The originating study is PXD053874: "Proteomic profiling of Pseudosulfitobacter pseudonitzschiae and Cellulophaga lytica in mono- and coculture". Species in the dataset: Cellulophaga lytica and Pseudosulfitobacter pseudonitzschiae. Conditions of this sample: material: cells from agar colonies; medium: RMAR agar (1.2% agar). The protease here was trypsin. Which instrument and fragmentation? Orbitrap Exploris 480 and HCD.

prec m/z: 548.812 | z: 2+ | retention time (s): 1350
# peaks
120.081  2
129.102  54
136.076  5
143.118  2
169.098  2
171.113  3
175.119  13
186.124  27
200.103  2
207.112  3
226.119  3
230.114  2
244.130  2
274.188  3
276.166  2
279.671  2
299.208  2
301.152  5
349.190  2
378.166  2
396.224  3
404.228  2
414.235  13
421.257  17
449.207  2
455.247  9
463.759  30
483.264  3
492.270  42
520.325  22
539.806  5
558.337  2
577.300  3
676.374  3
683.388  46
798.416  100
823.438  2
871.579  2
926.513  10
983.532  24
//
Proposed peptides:
- LGKDYVFVR, confident
PTMs: none
Monoisotopic mass: 1095.6077 Da
Share of listed intensity explained: 84%
Protein: Conserved repeat domain protein (Celly_3091, F0RDG6)
Protein's organism: Cellulophaga lytica
Neutral mass: 1095.609 Da
Peak labels: [(120.08, "F immonium"), (136.08, "Y immonium"), (143.12, "a2"), (171.11, "b2"), (175.12, "y1"), (186.12, "internal-GK"), (244.13, "internal-KD"), (274.19, "y2"), (299.21, "b3"), (301.15, "internal-GKD"), (378.17, "internal-DYV"), (396.22, "b4-H2O"), (404.23, "y3-NH3"), (414.24, "b4"), (421.26, "y3"), (455.25, "y7-NH3++"), (463.76, "y7++"), (483.26, "y8-H2O++"), (492.27, "y8++"), (520.33, "y4"), (539.81, "precursor-H2O++"), (577.30, "b5"), (676.37, "b6"), (683.39, "y5"), (798.42, "y6"), (823.44, "b7"), (926.51, "y7"), (983.53, "y8")]